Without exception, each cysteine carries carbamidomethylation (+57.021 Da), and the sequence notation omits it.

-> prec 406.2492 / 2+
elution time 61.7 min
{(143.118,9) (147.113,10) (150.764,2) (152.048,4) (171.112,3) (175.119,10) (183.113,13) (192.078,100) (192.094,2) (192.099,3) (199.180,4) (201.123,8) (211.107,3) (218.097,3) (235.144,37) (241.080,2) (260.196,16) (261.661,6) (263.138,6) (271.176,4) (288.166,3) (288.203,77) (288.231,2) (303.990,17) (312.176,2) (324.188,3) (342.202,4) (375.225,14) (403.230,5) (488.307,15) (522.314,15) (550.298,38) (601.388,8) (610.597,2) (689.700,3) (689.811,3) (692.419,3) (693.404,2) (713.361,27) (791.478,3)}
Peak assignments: y1 at 147.113, y2 at 260.196, y4 at 488.307, y5 at 601.388, b2 at 211.107, b3 at 324.188, a2 at 183.113
Peptide call: (pyro)-QVLEVLK
Posterior probability: 90%
PTMs: cyclisation to pyroglutamate on the N-terminus
Calculated monoisotopic mass: 810.4851 Da
Mass error: -1.5 ppm
Matched intensity: 14%
Bond coverage: 4 of 6
Organism: Bos taurus
Precursor neutral mass: 810.484 Da
Residues the ladder does not order: Q1-V2, E4-V5

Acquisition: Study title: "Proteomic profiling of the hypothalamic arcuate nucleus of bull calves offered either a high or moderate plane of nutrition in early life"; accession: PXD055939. The sample was obtained from Bos taurus. Experimental condition: material: hypothalamic arcuate nucleus. Cleaved with trypsin. Mass spectrometer: Q Exactive HF. Fragmentation method: HCD.